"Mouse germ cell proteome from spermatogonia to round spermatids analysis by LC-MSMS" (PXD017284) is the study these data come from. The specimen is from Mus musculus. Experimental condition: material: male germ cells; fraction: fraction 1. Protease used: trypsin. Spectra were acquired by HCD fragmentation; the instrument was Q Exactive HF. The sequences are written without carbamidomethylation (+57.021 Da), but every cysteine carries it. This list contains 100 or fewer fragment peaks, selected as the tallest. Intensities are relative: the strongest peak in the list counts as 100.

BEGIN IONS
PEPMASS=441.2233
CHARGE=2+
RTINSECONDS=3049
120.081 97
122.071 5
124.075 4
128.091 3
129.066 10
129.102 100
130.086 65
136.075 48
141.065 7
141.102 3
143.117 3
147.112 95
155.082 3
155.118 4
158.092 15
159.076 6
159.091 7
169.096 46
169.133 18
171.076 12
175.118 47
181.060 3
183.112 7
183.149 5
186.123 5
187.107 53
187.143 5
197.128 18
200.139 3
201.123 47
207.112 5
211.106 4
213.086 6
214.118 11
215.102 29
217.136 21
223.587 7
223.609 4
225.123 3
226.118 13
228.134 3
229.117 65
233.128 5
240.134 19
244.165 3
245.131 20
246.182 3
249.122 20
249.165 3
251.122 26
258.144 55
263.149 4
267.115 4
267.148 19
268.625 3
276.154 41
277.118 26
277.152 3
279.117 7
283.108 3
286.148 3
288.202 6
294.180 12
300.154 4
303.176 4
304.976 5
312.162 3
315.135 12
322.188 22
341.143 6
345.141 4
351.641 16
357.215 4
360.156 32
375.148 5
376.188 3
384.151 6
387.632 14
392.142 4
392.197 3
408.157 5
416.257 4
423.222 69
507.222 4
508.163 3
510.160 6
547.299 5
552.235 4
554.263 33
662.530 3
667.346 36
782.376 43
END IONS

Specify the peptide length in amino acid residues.
7 residues in total.

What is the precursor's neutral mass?
880.432 Da, where the mass equals 2 times (m/z − 1.00728).

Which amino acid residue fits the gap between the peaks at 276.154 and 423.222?
The gap amounts to 147.068; the matching residue is phenylalanine (F) at residue mass 147.068.

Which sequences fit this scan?
VDLMFEK [almost certain]

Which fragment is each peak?
120.081,imm. F
129.102,y1-H2O+
130.086,y1-NH3+
147.112,y1+
187.107,a2+
215.102,b2+
258.144,y2-H2O+
276.154,y2+
360.156,internal DLM
392.197,internal LMF
408.157,internal MFE
423.222,y3+
507.222,internal DLMF
554.263,y4+
667.346,y5+
782.376,y6+

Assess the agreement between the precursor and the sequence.
The mass error is -5.0 ppm, as the calculated m/z is 441.2255.

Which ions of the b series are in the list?
b2.

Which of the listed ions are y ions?
y1, y2, y3, y4, y5 and y6.